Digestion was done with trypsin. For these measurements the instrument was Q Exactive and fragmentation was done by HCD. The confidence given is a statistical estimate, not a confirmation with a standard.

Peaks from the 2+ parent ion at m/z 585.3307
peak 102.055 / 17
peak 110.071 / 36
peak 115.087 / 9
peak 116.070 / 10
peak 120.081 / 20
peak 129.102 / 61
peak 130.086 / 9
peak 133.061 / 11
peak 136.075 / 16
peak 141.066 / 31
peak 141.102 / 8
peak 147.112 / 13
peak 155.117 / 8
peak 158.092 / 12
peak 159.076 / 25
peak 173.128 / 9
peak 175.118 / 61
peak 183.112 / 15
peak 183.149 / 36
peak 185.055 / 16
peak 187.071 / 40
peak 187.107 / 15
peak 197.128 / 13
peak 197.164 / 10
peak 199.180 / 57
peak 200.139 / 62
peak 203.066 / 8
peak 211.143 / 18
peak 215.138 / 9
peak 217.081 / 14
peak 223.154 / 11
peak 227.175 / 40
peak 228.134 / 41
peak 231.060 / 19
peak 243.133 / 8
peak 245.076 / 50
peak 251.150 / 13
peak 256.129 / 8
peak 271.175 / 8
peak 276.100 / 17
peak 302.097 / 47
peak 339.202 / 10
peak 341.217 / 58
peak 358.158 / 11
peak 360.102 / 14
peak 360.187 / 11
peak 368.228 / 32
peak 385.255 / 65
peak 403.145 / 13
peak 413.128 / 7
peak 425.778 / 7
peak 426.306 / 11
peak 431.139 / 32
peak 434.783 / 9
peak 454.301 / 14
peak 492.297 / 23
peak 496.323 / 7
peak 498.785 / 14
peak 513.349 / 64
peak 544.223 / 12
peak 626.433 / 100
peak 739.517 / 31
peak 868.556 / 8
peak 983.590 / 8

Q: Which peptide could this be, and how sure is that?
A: ADDEIIKPIR
P(correct): 0.99

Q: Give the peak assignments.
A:
mz,ion
175.118,y1
385.255,y3
513.349,y4
626.433,y5
739.517,y6
868.556,y7
434.783,y7²⁺
983.590,y8
492.297,y8²⁺
187.071,b2
302.097,b3
431.139,b4
544.223,b5
158.092,y1-NH3
271.175,y2-NH3
368.228,y3-NH3
496.323,y4-NH3
425.778,y7-H2O²⁺
413.128,b4-H2O
159.076,a2
403.145,a4
183.149,int. PI-CO
199.180,int. II-CO
203.066,int. DD-CO
211.143,int. PI
215.138,int. EI-CO
217.081,int. DE-CO
227.175,int. II
231.060,int. DD
243.133,int. EI
245.076,int. DE
358.158,int. DEI
360.102,int. DDE
102.055,imm E

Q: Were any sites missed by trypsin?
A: No missed sites.

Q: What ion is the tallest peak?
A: Peak m/z 626.433 -> y5: the last 5 residues (IKPIR), charge 1+.

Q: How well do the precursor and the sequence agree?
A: The expected m/z is 585.3299, making the error +1.4 ppm.